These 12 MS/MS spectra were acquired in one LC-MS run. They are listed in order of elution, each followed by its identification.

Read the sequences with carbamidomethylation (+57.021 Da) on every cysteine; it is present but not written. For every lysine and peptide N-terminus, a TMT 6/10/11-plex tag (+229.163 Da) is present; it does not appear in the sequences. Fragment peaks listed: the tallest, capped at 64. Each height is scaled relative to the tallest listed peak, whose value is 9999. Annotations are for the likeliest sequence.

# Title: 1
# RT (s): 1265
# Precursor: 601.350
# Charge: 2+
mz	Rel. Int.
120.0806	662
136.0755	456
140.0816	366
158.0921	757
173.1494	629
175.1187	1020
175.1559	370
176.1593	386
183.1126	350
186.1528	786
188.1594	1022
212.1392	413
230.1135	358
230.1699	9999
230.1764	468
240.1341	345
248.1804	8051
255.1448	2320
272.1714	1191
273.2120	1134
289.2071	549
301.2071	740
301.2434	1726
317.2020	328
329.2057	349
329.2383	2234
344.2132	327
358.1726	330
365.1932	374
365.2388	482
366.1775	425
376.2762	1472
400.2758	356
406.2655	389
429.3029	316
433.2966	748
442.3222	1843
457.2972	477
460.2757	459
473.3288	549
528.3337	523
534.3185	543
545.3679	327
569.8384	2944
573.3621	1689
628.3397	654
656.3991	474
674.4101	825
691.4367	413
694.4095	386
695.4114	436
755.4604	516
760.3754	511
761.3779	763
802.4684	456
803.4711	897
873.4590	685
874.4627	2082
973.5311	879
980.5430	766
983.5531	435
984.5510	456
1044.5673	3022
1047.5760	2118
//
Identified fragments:
175.1187 y(1) +R
272.1714 y(2) +P
760.3754 y(6)
873.4590 y(7) +L
329.2383 b(1) +V
442.3222 b(2) +L
573.3621 b(3) +M
674.4101 b(4) +T
802.4684 b(5) +Q
158.0921 y(1)-NH3
255.1448 y(2)-NH3
656.3991 b(4)-H2O
301.2434 a(1)
545.3679 a(3)
358.1726 internal TQQ
230.1699 whole tag
Best hit: VLMTQQPR (confidence 99%)
Explained intensity: 39% | Observed mass: 1200.685 Da | Residues the ladder does not order: none

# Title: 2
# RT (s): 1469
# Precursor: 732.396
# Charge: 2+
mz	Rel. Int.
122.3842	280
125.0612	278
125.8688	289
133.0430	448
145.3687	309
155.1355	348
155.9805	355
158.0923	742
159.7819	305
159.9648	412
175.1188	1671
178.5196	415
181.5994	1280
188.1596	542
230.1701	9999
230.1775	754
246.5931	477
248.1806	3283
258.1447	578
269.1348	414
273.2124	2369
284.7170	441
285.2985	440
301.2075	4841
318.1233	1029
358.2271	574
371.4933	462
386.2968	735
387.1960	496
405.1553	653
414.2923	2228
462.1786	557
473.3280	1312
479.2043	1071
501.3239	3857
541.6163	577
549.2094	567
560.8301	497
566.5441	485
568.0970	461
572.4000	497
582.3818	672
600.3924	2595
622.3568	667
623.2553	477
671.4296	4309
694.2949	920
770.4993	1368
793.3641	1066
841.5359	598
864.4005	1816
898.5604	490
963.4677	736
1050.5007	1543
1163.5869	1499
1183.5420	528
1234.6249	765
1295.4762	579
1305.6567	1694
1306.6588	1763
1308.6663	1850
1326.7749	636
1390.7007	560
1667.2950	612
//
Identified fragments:
175.1188 y(1) +R
479.2043 y(4) +GSC
623.2553 y(6) +GS
694.2949 y(7) +A
793.3641 y(8) +V
864.4005 y(9) +A
963.4677 y(10) +V
1050.5007 y(11) +S
1163.5869 y(12) +L
301.2075 b(1) +A
414.2923 b(2) +L
501.3239 b(3) +S
600.3924 b(4) +V
671.4296 b(5) +A
770.4993 b(6) +V
841.5359 b(7) +A
898.5604 b(8) +G
158.0923 y(1)-NH3
318.1233 y(2)-NH3
405.1553 y(3)-NH3
462.1786 y(4)-NH3
549.2094 y(5)-NH3
582.3818 b(4)-H2O
273.2124 a(1)
386.2968 a(2)
473.3280 a(3)
572.4000 a(4)
258.1447 internal SVA
133.0430 immonium C(cam)
230.1701 whole tag
Best hit: ALSVAVAGSGSCR (confidence 99%)
Explained intensity: 68% | From protein: Dystroglycan 1 (Dag1, F1M8K0) | Observed mass: 1462.777 Da | Residues the ladder does not order: G10-C12

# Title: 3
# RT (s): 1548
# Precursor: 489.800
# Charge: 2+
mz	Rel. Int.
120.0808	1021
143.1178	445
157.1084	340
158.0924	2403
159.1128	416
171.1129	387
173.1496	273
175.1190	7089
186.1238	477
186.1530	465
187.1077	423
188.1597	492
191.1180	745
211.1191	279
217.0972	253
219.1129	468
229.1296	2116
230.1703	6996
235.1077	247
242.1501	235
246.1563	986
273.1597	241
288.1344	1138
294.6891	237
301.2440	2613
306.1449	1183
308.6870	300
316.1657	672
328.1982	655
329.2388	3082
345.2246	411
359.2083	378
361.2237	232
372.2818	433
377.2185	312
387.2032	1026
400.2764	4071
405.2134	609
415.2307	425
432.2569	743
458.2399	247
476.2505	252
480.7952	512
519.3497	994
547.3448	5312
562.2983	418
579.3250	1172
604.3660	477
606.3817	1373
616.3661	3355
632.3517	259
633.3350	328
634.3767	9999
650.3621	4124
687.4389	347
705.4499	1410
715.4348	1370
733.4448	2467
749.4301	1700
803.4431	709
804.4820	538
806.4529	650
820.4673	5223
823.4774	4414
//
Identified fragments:
175.1190 y(1) +R
246.1563 y(2) +A
345.2246 y(3) +V
432.2569 y(4) +S
579.3250 y(5) +F
650.3621 y(6) +A
329.2388 b(1) +V
400.2764 b(2) +A
547.3448 b(3) +F
634.3767 b(4) +S
733.4448 b(5) +V
804.4820 b(6) +A
157.1084 y(1)-H2O
158.0924 y(1)-NH3
229.1296 y(2)-NH3
328.1982 y(3)-NH3
415.2307 y(4)-NH3
562.2983 y(5)-NH3
632.3517 y(6)-H2O
633.3350 y(6)-NH3
616.3661 b(4)-H2O
715.4348 b(5)-H2O
301.2440 a(1)
372.2818 a(2)
519.3497 a(3)
606.3817 a(4)
705.4499 a(5)
480.7952 precursor-H2O^2
143.1178 internal VA-CO
159.1128 internal SV-CO
171.1129 internal VA
187.1077 internal SV
191.1180 internal AF-CO
217.0972 internal FS-H2O
219.1129 internal AF
235.1077 internal FS
288.1344 internal AFS-H2O
306.1449 internal AFS
405.2134 internal AFSV
120.0808 immonium F
230.1703 whole tag
Best hit: VAFSVAR (confidence 99%)
Explained intensity: 79% | Observed mass: 977.585 Da | Residues the ladder does not order: none

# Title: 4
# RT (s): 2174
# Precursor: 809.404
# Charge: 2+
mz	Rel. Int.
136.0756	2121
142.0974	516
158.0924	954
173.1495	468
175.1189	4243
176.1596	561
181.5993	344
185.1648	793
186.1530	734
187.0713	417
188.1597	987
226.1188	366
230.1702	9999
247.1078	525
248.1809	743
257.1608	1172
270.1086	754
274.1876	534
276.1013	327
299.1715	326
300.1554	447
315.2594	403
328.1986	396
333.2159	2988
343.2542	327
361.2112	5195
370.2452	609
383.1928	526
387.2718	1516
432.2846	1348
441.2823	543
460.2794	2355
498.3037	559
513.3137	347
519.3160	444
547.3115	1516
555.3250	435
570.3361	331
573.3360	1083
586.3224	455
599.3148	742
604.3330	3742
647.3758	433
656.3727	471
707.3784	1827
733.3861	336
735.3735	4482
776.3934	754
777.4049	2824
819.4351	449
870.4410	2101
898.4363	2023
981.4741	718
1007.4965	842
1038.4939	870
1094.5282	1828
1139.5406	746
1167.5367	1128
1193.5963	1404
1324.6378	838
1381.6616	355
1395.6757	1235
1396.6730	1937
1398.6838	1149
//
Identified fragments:
175.1189 y(1) +R
274.1876 y(2) +V
387.2718 y(3) +L
573.3360 y(5) +GE
361.2112 b(1) +M
460.2794 b(2) +V
547.3115 b(3) +S
604.3330 b(4) +G
735.3735 b(5) +M
898.4363 b(6) +Y
158.0924 y(1)-NH3
257.1608 y(2)-NH3
370.2452 y(3)-NH3
498.3037 y(4)-H2O
555.3250 y(5)-H2O
656.3727 y(6)-CH4SO
819.4351 y(7)-CH4SO
1007.4965 y(9)-CH4SO
1094.5282 y(10)-CH4SO
1193.5963 y(11)-CH4SO
586.3224 b(4)-H2O
981.4741 b(7)-CH4SO
1038.4939 b(8)-CH4SO
1167.5367 b(9)-CH4SO
333.2159 a(1)
432.2846 a(2)
519.3160 a(3)
707.3784 a(5)
870.4410 a(6)
777.4049 precursor-CH4SO^2
187.0713 internal GE
276.1013 internal SGM
300.1554 internal GEL
136.0756 immonium Y
230.1702 whole tag
Best hit: MVSGMYM[Oxidation]GELVR (confidence 99%)
Explained intensity: 77% | From protein: Hexokinase-1 (Hk1, P05708) | Observed mass: 1616.793 Da | Residues the ladder does not order: G8-E9

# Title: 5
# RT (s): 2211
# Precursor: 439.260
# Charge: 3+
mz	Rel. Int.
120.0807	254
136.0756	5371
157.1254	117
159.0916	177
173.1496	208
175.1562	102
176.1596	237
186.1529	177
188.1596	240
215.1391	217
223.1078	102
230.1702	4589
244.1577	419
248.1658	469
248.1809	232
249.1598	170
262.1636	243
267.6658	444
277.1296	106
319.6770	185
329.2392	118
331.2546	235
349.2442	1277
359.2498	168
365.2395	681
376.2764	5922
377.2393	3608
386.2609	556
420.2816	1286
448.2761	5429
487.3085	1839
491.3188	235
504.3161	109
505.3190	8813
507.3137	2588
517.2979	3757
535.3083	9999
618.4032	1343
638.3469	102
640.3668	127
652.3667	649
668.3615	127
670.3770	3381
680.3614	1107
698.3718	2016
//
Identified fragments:
376.2764 y(1) +K
505.3190 y(2) +E
618.4032 y(3) +I
377.2393 b(1) +F
448.2761 b(2) +A
535.3083 b(3) +S
698.3718 b(4) +Y
359.2498 y(1)-NH3
487.3085 y(2)-H2O
244.1577 y(2)-H2O^2
517.2979 b(3)-H2O
680.3614 b(4)-H2O
349.2442 a(1)
420.2816 a(2)
507.3137 a(3)
670.3770 a(4)
120.0807 immonium F
136.0756 immonium Y
230.1702 whole tag
Best hit: FASYIEK (confidence 99%)
Explained intensity: 91% | From protein: Glial fibrillary acidic protein (Gfap, P47819) | Observed mass: 1314.758 Da | Residues the ladder does not order: none

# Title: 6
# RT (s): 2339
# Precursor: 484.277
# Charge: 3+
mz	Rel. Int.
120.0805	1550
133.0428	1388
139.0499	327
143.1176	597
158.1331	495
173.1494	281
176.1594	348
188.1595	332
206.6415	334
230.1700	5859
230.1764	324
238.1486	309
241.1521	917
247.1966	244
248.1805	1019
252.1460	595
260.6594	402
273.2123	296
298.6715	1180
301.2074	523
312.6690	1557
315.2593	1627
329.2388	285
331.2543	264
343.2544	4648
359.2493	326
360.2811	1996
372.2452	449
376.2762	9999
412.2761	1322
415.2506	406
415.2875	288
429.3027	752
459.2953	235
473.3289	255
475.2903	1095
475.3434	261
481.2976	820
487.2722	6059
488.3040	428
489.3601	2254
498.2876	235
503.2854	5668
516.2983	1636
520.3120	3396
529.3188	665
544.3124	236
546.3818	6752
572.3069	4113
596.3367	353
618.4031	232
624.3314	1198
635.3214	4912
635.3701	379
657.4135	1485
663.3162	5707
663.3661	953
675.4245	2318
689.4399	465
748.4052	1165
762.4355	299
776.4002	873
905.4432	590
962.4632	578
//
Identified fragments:
376.2762 y(1) +K
489.3601 y(2) +L
546.3818 y(3) +G
675.4245 y(4) +E
343.2544 b(1) +I
503.2854 b(2) +C
663.3162 b(3) +C
776.4002 b(4) +L
905.4432 b(5) +E
962.4632 b(6) +G
359.2493 y(1)-NH3
657.4135 y(4)-H2O
315.2593 a(1)
475.2903 a(2)
635.3214 a(3)
748.4052 a(4)
133.0428 immonium C(cam)
230.1700 whole tag
Best hit: ICCLEGLK (confidence 99%)
Explained intensity: 59% | From protein: Voltage-dependent calcium channel gamma-8 subunit (Cacng8, Q8VHW5) | Observed mass: 1449.809 Da | Residues the ladder does not order: none

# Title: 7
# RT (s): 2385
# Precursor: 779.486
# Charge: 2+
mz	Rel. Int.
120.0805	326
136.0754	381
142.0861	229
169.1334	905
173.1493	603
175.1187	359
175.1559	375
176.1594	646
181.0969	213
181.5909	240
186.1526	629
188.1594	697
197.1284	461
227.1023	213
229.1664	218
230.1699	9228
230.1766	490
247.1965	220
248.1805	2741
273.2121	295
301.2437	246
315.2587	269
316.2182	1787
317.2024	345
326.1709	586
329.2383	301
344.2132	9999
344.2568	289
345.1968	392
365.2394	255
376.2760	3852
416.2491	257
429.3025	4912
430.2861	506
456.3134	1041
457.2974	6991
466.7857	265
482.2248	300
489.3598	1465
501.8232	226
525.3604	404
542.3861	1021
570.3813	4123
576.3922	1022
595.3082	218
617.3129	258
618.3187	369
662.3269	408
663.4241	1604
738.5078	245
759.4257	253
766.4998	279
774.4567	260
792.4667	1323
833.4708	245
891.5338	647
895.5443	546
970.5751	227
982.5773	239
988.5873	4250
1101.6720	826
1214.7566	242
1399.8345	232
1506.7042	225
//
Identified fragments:
376.2760 y(1) +K
489.3598 y(2) +L
576.3922 y(3) +S
663.4241 y(4) +S
792.4667 y(5) +E
891.5338 y(6) +V
988.5873 y(7) +P
1101.6720 y(8) +L
1214.7566 y(9) +I
344.2132 b(1) +N
457.2974 b(2) +I
570.3813 b(3) +L
766.4998 b(5) +PV
895.5443 b(6) +E
982.5773 b(7) +S
774.4567 y(5)-H2O
970.5751 y(7)-H2O
316.2182 a(1)
429.3025 a(2)
542.3861 a(3)
738.5078 a(5)
169.1334 internal PV-CO
197.1284 internal PV
326.1709 internal PVE
230.1699 whole tag
Best hit: NILPVESSLK (confidence 99%)
Explained intensity: 78% | Observed mass: 1556.957 Da | Residues the ladder does not order: none

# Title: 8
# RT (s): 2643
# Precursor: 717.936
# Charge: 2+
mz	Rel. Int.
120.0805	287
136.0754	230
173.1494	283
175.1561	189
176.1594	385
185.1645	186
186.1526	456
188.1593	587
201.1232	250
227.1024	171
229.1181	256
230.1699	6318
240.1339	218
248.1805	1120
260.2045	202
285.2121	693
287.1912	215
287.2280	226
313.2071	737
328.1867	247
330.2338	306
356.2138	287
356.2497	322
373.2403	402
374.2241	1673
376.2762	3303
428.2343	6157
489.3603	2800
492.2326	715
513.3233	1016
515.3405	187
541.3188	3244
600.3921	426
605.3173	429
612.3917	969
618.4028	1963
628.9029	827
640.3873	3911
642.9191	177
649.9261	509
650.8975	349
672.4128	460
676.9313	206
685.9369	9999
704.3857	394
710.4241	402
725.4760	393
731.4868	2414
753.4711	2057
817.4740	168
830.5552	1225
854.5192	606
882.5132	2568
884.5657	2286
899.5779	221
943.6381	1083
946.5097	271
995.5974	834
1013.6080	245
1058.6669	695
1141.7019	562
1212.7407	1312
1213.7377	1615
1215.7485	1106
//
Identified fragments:
376.2762 y(1) +K
489.3603 y(2) +L
618.4028 y(3) +E
731.4868 y(4) +L
830.5552 y(5) +V
943.6381 y(6) +L
1058.6669 y(7) +D
492.2326 b(2) +M[Oxidation]D
605.3173 b(3) +L
704.3857 b(4) +V
817.4740 b(5) +L
946.5097 b(6) +E
600.3921 y(3)-H2O
428.2343 b(2)-CH4SO
541.3188 b(3)-CH4SO
640.3873 b(4)-CH4SO
753.4711 b(5)-CH4SO
882.5132 b(6)-CH4SO
995.5974 b(7)-CH4SO
685.9369 precursor-CH4SO^2
328.1867 internal DLV
230.1699 whole tag
Best hit: M[Oxidation]DLVLELK (confidence 99%)
Explained intensity: 69% | From protein: Inositol 1,4,5-trisphosphate-gated calcium channel ITPR1 (Itpr1, P29994) | Observed mass: 1433.857 Da | Residues the ladder does not order: none

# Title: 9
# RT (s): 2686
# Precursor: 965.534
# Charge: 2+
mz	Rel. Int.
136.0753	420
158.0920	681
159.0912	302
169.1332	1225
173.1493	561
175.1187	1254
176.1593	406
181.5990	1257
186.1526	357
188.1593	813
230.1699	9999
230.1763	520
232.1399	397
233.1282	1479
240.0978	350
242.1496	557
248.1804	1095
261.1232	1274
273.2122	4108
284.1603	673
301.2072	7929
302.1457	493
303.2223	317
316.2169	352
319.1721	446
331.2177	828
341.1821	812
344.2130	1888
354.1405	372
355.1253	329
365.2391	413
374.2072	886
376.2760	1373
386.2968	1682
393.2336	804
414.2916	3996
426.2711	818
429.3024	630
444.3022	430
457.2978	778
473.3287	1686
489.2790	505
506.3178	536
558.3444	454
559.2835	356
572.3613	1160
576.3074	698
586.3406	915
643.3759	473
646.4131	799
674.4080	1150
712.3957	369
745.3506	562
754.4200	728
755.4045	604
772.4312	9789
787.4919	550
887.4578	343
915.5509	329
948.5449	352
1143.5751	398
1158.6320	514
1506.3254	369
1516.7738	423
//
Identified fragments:
175.1187 y(1) +R
232.1399 y(2) +G
319.1721 y(3) +S
489.2790 y(5) +GL
576.3074 y(6) +S
772.4312 y(8) +PV
887.4578 y(9) +D
1143.5751 y(11) +QQ
1516.7738 y(14) +PYL
301.2072 b(1) +A
414.2916 b(2) +L
674.4080 b(4) +PY
787.4919 b(5) +L
915.5509 b(6) +Q
1158.6320 b(8) +QD
158.0920 y(1)-NH3
302.1457 y(3)-NH3
559.2835 y(6)-NH3
754.4200 y(8)-H2O
755.4045 y(8)-NH3
273.2122 a(1)
386.2968 a(2)
646.4131 a(4)
233.1282 internal PY-CO
242.1496 internal LQ
261.1232 internal PY
284.1603 internal PVS
341.1821 internal PVSG
374.2072 internal LPY
745.3506 internal PYLQQD
136.0753 immonium Y
230.1699 whole tag
Best hit: ALPYLQQDPVSGLSGR (confidence 99%)
Explained intensity: 71% | From protein: Voltage-dependent R-type calcium channel subunit alpha-1E (Cacna1e, Q07652) | Observed mass: 1929.053 Da | Residues the ladder does not order: P3-Y4, P9-V10, G12-L13

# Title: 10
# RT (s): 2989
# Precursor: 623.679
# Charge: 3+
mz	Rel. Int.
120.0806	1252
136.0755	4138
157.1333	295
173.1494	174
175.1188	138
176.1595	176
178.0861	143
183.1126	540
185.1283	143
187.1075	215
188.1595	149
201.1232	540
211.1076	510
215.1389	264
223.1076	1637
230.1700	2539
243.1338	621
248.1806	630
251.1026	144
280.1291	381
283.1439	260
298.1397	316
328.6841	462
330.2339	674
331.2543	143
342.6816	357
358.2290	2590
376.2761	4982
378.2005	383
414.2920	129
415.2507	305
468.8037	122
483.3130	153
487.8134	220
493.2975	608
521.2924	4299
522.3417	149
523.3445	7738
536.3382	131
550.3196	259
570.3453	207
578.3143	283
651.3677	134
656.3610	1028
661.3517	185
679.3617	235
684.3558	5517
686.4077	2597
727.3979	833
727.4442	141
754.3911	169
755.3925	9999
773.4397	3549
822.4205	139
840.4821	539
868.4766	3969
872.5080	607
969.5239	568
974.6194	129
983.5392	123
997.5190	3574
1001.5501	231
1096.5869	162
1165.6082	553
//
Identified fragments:
376.2761 y(1) +K
523.3445 y(2) +F
686.4077 y(3) +Y
773.4397 y(4) +S
872.5080 y(5) +V
1001.5501 y(6) +E
358.2290 b(1) +Q
521.2924 b(2) +Y
684.3558 b(3) +Y
755.3925 b(4) +A
868.4766 b(5) +L
997.5190 b(6) +E
1096.5869 b(7) +V
983.5392 y(6)-H2O
1165.6082 b(8)-H2O
330.2339 a(1)
493.2975 a(2)
656.3610 a(3)
727.3979 a(4)
840.4821 a(5)
969.5239 a(6)
157.1333 internal AL-CO
185.1283 internal AL
187.1075 internal VS
215.1389 internal LE-CO
223.1076 internal SY-CO
243.1338 internal LE
251.1026 internal SY
120.0806 immonium F
136.0755 immonium Y
230.1700 whole tag
Best hit: QYYALEVSYFK (confidence 99%)
Explained intensity: 89% | From protein: COP9 signalosome complex subunit 5 (Cops5, F7EUU4) | Observed mass: 1868.015 Da | Residues the ladder does not order: none

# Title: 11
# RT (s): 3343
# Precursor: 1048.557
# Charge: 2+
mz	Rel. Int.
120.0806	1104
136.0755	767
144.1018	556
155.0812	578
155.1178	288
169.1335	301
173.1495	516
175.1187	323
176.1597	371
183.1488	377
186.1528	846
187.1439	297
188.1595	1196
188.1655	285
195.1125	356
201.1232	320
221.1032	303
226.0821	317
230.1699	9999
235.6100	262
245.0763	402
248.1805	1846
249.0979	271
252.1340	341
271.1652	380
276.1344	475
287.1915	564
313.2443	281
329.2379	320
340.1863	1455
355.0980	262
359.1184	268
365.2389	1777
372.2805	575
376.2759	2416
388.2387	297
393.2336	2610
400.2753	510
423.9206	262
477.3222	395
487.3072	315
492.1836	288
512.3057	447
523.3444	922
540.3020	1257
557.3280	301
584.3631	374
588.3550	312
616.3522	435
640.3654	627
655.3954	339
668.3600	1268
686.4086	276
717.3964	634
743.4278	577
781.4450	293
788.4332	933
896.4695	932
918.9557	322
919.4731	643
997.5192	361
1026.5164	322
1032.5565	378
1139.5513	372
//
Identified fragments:
376.2759 y(1) +K
523.3444 y(2) +F
686.4086 y(3) +Y
743.4278 y(4) +G
393.2336 b(1) +Y
540.3020 b(2) +F
668.3600 b(3) +Q
781.4450 b(4) +L
896.4695 b(5) +D
1139.5513 b(7) +EN
365.2389 a(1)
512.3057 a(2)
640.3654 a(3)
359.1184 internal DEN
120.0806 immonium F
136.0755 immonium Y
230.1699 whole tag
Best hit: YFQLDENTIGYFK (confidence 99%)
Explained intensity: 54% | From protein: Pleckstrin homology domain containing A1 (Plekha1, A0A8I5ZUX8) | Observed mass: 2095.099 Da | Residues the ladder does not order: E6-N7, T8-I9

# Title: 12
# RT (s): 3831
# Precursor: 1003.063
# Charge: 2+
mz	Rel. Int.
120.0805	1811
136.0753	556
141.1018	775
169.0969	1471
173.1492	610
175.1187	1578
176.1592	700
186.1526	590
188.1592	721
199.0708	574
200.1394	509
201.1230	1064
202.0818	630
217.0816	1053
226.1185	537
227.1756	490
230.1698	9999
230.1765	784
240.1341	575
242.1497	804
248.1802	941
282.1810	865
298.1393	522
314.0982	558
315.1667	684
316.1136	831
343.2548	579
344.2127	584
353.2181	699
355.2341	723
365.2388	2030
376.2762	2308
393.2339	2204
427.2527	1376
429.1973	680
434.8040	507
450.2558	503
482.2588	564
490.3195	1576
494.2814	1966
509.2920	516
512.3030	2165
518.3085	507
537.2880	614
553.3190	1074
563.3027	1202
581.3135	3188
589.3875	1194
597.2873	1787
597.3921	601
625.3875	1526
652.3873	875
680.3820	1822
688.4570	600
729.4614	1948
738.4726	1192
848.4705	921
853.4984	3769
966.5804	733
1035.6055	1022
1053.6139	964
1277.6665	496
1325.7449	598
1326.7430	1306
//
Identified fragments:
175.1187 y(1) +R
729.4614 y(6)
1325.7449 y(12)
393.2339 b(1) +Y
494.2814 b(2) +T
581.3135 b(3) +S
680.3820 b(4) +V
848.4705 b(6) +PA
563.3027 b(3)-H2O
365.2388 a(1)
553.3190 a(3)
652.3873 a(4)
282.1810 internal PAL
316.1136 internal AED
353.2181 internal PALA
355.2341 internal ILQ
429.1973 internal LAED
482.2588 internal PALAE
597.2873 internal PALAED
136.0753 immonium Y
230.1698 whole tag
Best hit: YTSVPALAEDILQLSR (confidence 90%)
Explained intensity: 47% | From protein: Mitoguardin 2 (Miga2, A6JTY1) | Observed mass: 2004.111 Da | Residues the ladder does not order: P5-A6, L7-D10, I11-S15

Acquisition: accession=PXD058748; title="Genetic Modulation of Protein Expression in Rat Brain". The sample is from Rattus norvegicus. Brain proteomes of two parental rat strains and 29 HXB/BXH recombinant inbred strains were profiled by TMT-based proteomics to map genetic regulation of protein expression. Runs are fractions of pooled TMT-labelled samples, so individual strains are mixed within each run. Sample details: material: whole brain. Digestion was done with trypsin. MS instrument: Orbitrap Fusion | fragmentation: HCD.